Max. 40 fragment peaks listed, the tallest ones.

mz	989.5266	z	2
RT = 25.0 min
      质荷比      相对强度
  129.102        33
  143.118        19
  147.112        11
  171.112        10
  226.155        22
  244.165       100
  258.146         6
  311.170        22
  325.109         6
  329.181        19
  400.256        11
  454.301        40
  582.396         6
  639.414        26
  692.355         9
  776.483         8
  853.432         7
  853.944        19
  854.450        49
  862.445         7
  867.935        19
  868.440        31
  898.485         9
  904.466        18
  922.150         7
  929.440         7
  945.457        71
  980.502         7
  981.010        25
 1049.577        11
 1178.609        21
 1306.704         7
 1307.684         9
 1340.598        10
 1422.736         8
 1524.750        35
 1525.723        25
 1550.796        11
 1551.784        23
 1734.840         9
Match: GITGVEDKESWHGKPLPK
Certainty: almost certain
Mods: none
Theoretical neutral mass: 1977.0320 Da
Backbone bonds with an ion: 13 of 17
Annotation: 147.112 [y1+] | 244.165 [y2+] | 454.301 [y4+] | 582.396 [y5+] | 639.414 [y6+] | 776.483 [y7+] | 1049.577 [y9+] | 1178.609 [y10+] | 1306.704 [y11+] | 1550.796 [y13+] | 853.944 [y15++] | 904.466 [y16++] | 171.112 [b2+] | 329.181 [b4+] | 929.440 [b9+] | 1524.750 [b14+] | 867.935 [b16++] | 129.102 [y1-H2O+] | 226.155 [y2-H2O+] | 311.170 [b4-H2O+] | 143.118 [a2+] | 980.502 [prec-H2O++] | 981.010 [prec-NH3++] | 258.146 [internal KE] | 868.440 [b16++ M+1]

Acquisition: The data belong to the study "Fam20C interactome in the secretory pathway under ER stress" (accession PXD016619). Sample organism: Homo sapiens. The study asks how the secretory pathway kinase Fam20C acts during ER stress. HepG2 cells expressing FLAG-tagged Fam20C were treated with DMSO or thapsigargin, and Fam20C-interacting proteins were immunoprecipitated and identified by LC-MS/MS. PDI immunoprecipitates were also analysed to map phosphorylation sites. Anti-FLAG immunoprecipitation from HepG2 lysates, SDS-PAGE, in-gel trypsin digestion; nano-LC on C18 column, Q Exactive, data-dependent top-20 HCD, positive mode. Sample details: strain: HepG2; material: cells; genotype: FLAG-tagged Fam20C overexpression; extract: anti-FLAG immunoprecipitation, in-gel digest. Digestion enzyme: trypsin. The instrument was Q Exactive, and the fragmentation method was HCD.